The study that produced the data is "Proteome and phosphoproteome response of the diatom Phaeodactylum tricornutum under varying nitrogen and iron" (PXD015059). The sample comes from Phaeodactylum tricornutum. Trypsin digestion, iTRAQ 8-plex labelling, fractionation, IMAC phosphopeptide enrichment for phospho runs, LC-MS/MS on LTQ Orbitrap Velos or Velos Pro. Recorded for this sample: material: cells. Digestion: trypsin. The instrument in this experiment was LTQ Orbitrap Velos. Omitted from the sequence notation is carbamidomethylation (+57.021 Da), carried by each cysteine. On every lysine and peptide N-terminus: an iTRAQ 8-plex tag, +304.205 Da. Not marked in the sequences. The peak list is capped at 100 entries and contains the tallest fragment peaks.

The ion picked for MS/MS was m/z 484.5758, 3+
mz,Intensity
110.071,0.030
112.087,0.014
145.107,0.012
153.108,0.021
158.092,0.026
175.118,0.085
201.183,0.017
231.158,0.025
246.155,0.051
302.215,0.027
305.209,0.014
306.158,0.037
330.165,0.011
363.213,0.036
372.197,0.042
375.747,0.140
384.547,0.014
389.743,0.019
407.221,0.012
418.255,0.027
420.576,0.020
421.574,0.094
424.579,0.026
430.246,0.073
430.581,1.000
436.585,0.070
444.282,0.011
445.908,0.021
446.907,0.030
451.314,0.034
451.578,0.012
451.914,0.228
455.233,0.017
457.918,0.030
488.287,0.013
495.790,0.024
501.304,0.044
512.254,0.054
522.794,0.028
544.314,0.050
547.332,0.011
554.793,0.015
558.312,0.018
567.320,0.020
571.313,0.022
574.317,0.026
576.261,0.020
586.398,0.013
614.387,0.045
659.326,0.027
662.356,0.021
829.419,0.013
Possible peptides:
* RGLFGM[Oxidation]GS[Phospho]AR: 0.99
Molecular formula: C51[13C]7H99N19[15N]O19PS
Monoisotopic mass: 1450.7059 Da
Error: -0.2 ppm
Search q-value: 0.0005
From protein: Uncharacterized protein (PHATRDRAFT_48608, B7G7V2)
Protein's organism: Phaeodactylum tricornutum
Measured neutral mass: 1450.706 Da
Order not fixed by the main ion series: G2-F4, M6-S8
Identified fragments: R-NH3 immonium = 112.087, y1-NH3+ = 158.092, y1+ = 175.118, b1++ = 231.158, y2+ = 246.155, intact tag = 305.209, y4-H3PO4+ = 372.197, b4++ = 389.743, b5++ = 418.255, p-H3PO4+++ = 451.914, b2-NH3+ = 501.304, b8-H3PO4++ = 554.793, y6-H3PO4+ = 576.261, b3-NH3+ = 614.387